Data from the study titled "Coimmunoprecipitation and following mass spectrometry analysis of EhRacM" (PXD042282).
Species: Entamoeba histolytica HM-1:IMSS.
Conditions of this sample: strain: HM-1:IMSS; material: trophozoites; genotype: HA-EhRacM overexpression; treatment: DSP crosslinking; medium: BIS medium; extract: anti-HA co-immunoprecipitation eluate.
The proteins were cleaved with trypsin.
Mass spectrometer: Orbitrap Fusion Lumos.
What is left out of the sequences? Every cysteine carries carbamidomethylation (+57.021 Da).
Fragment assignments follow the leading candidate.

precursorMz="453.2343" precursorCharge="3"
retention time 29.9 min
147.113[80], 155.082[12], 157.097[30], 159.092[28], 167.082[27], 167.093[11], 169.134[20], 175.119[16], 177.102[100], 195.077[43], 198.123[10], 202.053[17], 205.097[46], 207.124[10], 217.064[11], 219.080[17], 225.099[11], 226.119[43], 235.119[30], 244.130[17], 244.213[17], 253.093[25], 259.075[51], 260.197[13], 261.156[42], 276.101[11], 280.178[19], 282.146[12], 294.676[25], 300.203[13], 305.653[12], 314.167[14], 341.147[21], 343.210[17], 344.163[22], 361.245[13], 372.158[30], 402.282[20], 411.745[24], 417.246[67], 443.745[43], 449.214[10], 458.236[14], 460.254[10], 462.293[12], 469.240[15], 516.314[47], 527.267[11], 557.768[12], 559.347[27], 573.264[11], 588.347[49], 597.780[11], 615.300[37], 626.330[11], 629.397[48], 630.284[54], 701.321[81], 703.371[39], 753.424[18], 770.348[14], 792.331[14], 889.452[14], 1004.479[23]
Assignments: 147.11 [y1], 159.09 [immonium W], 226.12 [b4-H2O(2+)], 294.68 [y5(2+)], 341.15 [PQD internal], 402.28 [y3], 469.24 [b4], 557.77 [y9-H2O(2+)], 588.35 [y5], 597.78 [b10-NH3(2+)], 615.30 [y10(2+)], 703.37 [y6], 770.35 [b6], 889.45 [y7], 1004.48 [y8]
Ranking:
  KPQDWDADRVK - near certain, 99%
Mass error: +1.8 ppm | Explained intensity: 26% | From protein: Unconventional myosin IB (EHI_110810, C4LUC7) | Residues: 611-621 | Stretches of unproven order: P2-Q3, A7-D8, R9-V10